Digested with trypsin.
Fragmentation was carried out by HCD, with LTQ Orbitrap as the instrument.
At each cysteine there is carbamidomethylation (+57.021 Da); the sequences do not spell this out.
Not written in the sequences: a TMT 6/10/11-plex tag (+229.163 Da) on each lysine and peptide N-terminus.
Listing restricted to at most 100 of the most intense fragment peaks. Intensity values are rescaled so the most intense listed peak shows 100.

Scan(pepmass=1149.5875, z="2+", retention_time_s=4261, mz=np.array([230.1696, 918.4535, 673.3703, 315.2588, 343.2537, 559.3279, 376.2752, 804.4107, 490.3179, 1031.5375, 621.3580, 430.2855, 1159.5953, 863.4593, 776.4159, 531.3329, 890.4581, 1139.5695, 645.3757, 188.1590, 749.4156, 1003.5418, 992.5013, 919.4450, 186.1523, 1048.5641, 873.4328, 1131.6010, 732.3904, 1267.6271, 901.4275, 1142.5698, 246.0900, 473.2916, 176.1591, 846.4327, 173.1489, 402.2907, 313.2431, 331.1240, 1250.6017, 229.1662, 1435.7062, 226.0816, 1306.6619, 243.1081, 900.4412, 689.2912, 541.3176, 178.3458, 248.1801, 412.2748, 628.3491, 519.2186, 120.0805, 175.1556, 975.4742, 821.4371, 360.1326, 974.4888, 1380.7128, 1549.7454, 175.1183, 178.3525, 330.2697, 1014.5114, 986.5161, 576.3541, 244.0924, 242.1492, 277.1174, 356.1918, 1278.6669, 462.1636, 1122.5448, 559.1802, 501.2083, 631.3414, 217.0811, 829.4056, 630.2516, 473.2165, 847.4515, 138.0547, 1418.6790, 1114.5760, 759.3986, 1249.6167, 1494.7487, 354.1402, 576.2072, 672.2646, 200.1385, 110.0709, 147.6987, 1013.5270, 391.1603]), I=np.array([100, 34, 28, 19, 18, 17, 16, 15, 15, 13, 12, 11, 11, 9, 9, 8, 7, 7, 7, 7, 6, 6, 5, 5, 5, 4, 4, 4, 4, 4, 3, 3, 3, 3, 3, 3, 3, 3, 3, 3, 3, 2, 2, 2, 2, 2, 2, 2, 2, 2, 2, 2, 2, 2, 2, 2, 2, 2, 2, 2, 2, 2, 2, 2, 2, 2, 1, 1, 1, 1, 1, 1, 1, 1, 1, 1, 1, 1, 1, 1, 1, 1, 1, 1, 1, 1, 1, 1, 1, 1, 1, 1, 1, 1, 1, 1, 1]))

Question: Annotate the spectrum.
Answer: 230.1696 = whole tag | 918.4535 = b6 | 673.3703 = b4 | 315.2588 = a1 | 343.2537 = b1 | 559.3279 = b3 | 376.2752 = y1 | 804.4107 = b5 | 490.3179 = y2 | 1031.5375 = b7 | 621.3580 = y3 | 430.2855 = b2 | 1159.5953 = b8 | 863.4593 = y5 | 776.4159 = a5 | 531.3329 = a3 | 890.4581 = a6 | 1139.5695 = y7 | 645.3757 = a4 | 749.4156 = y4 | 1003.5418 = a7 | 992.5013 = y6 | 1131.6010 = a8 | 732.3904 = y4-NH3 | 1267.6271 = y8 | 901.4275 = b6-NH3 | 1142.5698 = b8-NH3 | 246.0900 = internal-NM | 473.2916 = y2-NH3 | 846.4327 = y5-NH3 | 402.2907 = a2 | 331.1240 = internal-SEN | 1250.6017 = y8-NH3 | 1435.7062 = b10 | 226.0816 = internal-EN-H2O | 1306.6619 = b9 | 243.1081 = internal-NQ | 900.4412 = b6-H2O | 541.3176 = b3-H2O | 412.2748 = b2-H2O | 519.2186 = internal-QFEN | 120.0805 = imm(F) | 975.4742 = y6-NH3 | 360.1326 = internal-NMN | 974.4888 = y6-H2O | 1380.7128 = y9 | 1549.7454 = b11 | 1014.5114 = b7-NH3 | 244.0924 = internal-EN | 242.1492 = internal-LQ | 277.1174 = internal-FE | 356.1918 = internal-NLQ | 1278.6669 = a9 | 462.1636 = internal-SENM | 1122.5448 = y7-NH3 | 217.0811 = internal-SE | 473.2165 = internal-NMNL | 1418.6790 = b10-NH3 | 1249.6167 = y8-H2O | 1494.7487 = y10 | 1013.5270 = b7-H2O | 391.1603 = internal-FEN

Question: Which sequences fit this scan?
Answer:
#1 ISENMNLQFENQMNK (confidence 0.99)

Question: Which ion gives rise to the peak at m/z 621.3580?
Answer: The m/z 621.3580 peak is y3, meaning the last 3 residues (MNK), charge 1+.

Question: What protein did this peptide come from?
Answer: Cell division cycle and apoptosis regulator protein 1 (CCAR1, Q8IX12, Homo sapiens), residues 1099 to 1113.

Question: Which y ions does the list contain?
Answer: y1, y2, y3, y4, y5, y6, y7, y8, y9 and y10.

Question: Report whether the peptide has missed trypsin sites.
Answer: No.